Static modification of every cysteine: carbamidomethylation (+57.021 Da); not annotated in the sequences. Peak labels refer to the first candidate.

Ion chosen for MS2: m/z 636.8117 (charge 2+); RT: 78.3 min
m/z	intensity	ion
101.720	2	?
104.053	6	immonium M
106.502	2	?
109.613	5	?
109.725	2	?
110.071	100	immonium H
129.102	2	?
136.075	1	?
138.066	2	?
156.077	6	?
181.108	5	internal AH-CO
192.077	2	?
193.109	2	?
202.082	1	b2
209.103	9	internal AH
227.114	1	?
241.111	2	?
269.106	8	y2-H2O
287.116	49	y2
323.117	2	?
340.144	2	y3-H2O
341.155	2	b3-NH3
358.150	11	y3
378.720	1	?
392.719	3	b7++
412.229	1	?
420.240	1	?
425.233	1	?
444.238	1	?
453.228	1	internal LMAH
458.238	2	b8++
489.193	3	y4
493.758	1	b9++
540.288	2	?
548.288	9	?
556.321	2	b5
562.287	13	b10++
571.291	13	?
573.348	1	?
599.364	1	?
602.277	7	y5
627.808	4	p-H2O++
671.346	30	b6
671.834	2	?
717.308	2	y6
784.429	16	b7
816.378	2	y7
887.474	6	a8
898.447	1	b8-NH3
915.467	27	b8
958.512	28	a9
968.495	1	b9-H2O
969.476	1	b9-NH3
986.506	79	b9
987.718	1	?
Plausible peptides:
1) SNRVVDLMAHM | 0.99
PTMs: none | Chemical formula: C52H89N17O16S2 | Calculated monoisotopic mass: 1271.6115 Da | Share of listed intensity explained: 87% | Bond coverage: 8 of 10 | Protein: Glyceraldehyde-3-phosphate dehydrogenase (GAPDH, P04406) | Species: Homo sapiens | Peptide ends: one end was not made by the enzyme | Order not shown by the fragments: S1-N2, R3-V4

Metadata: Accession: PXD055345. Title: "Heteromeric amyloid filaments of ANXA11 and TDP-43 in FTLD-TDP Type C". Sample species: Homo sapiens. Recorded for this sample: material: prefrontal cortex, sarkosyl-insoluble filament extract; clinical group: FTLD-TDP type C; extract: sarkosyl-insoluble, chymotrypsin digest; fraction: 4. Proteins were digested with chymotrypsin. Instrument: Q Exactive Plus (fragmentation by HCD).